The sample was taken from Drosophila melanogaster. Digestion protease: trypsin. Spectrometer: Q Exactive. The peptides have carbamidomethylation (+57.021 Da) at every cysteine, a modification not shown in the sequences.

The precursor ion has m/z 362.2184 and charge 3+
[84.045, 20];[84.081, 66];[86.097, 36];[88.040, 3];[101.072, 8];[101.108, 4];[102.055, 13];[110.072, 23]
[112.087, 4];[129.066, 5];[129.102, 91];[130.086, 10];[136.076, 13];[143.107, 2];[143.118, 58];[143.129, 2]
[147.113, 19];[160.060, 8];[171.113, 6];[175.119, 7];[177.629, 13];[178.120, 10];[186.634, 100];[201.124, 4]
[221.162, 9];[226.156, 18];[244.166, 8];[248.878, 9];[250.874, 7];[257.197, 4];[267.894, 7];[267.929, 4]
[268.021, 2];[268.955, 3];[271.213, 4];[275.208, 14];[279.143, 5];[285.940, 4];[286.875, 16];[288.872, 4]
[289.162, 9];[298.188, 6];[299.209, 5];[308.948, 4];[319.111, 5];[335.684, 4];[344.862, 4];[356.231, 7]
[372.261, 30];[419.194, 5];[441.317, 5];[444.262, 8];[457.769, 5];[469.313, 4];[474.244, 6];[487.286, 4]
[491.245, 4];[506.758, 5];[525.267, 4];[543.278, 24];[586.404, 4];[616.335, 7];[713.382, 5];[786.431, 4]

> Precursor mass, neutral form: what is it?
The value is 1083.633 Da, the product of (m/z − 1.00728) and 3.

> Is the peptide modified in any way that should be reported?
None.

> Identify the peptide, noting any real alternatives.
GIKGIEDPKK
Assignment confidence: confident, 99%

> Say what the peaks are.
* 147.11 = y1
* 275.21 = y2
* 372.26 = y3
* 186.63 = y3^2
* 487.29 = y4
* 616.34 = y5
* 786.43 = y7
* 457.77 = y8^2
* 171.11 = b2
* 299.21 = b3
* 356.23 = b4
* 469.31 = b5
* 713.38 = b7
* 129.10 = y1-H2O
* 130.09 = y1-NH3
* 257.20 = y2-H2O
* 178.12 = y3-NH3^2
* 226.16 = b5-H2O^2
* 143.12 = a2
* 271.21 = a3
* 441.32 = a5
* 84.05 = imm. E-H2O
* 84.08 = imm. K-NH3
* 86.10 = imm. L/I
* 88.04 = imm. D
* 101.11 = imm. K
* 102.06 = imm. E